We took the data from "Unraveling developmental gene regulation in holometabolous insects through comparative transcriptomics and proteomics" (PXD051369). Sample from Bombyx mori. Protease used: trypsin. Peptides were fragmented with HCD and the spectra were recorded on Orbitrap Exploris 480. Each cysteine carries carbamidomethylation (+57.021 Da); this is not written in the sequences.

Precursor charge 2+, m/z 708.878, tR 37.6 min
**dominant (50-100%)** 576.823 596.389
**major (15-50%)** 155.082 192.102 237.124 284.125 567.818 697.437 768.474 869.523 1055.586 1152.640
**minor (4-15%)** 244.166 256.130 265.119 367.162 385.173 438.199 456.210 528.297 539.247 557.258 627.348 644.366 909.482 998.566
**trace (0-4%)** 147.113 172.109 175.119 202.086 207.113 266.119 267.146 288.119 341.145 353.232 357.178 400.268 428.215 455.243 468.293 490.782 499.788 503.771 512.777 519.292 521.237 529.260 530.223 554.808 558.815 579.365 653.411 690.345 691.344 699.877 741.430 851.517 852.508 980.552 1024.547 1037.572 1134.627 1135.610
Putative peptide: YTPGETATPVRPK
Estimated probability: 0.99
Mods: none; Formula: C63H101N17O20; Intensity explained: 85%; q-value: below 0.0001; Precursor neutral mass: 1415.741 Da
Identified fragments: y1 147.113, y2 244.166, y3 400.268, y5 596.389, y6 697.437, y7 768.474, y8 869.523, y9 998.566, y9 2+ 499.788, y10 1055.586, y10 2+ 528.297, y11 1152.640, y11 2+ 576.823, y12 2+ 627.348, b2 265.119, y5-NH3 579.365, y8-H2O 851.517, y9-H2O 980.552, y9-H2O 2+ 490.782, y10-H2O 1037.572, y10-H2O 2+ 519.292, y11-H2O 1134.627, y11-NH3 1135.610, y11-H2O 2+ 567.818, b5-H2O 530.223, a2 237.124, p-H2O 2+ 699.877, PG internal 155.082, TPG internal 256.130, PGE internal 284.125, GET internal 288.119, PVR internal 353.232, TPGE internal 385.173, PGETA internal 456.210, PGETAT internal 557.258